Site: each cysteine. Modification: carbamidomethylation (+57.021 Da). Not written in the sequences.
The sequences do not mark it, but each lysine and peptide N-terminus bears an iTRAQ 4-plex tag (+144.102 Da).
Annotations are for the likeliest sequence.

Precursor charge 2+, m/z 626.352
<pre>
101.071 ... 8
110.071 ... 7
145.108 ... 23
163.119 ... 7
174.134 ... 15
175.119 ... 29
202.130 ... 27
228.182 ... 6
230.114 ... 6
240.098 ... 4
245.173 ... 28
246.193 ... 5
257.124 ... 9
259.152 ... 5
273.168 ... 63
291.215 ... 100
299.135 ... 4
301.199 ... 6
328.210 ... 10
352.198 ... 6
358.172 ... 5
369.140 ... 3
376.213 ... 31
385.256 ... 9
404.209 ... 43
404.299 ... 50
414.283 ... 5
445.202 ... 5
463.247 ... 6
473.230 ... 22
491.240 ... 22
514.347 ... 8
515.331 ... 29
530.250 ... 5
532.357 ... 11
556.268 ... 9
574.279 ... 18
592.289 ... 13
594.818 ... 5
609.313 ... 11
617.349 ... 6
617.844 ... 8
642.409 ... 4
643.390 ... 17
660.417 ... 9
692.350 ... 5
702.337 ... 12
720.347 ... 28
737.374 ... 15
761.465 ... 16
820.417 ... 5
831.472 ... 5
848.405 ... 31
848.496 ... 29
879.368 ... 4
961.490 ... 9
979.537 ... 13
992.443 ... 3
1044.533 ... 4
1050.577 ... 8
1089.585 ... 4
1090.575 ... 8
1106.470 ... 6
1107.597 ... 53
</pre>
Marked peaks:
291.215  y1 +K
404.299  y2 +I
532.357  y3 +Q
660.417  y4 +Q
761.465  y5 +T
848.496  y6 +S
979.537  y7 +M
1050.577  y8 +A
202.130  b1 +G
273.168  b2 +A
404.209  b3 +M
491.240  b4 +S
592.289  b5 +T
720.347  b6 +Q
848.405  b7 +Q
961.490  b8 +I
514.347  y3-H2O
515.331  y3-NH3
642.409  y4-H2O
643.390  y4-NH3
831.472  y6-NH3
473.230  b4-H2O
574.279  b5-H2O
702.337  b6-H2O
174.134  a1
245.173  a2
376.213  a3
463.247  a4
692.350  a6
617.349  prec-H2O 2+
617.844  prec-NH3 2+
230.114  internal-TQ
257.124  internal-QQ
358.172  internal-TQQ
445.202  internal-STQQ
101.071  immonium Q
145.108  cleaved tag
Top candidate: GAMSTQQIK (prob. 99%)
PTMs: only the fixed ones; Share of listed intensity explained: 76%; Backbone bonds with an ion: 8 of 8; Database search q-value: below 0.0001; Source protein: Alanine--tRNA ligase, cytoplasmic (Aars1, Q8BGQ7); Neutral mass: 1250.689 Da; Order not shown by the fragments: none

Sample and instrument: The sample was taken from Mus musculus. Recorded for this sample: material: sperm; itraq mix: Cmtm4 knockout and wild type. The peptides come from proteins digested with trypsin. Mass spectrometer used: Q Exactive.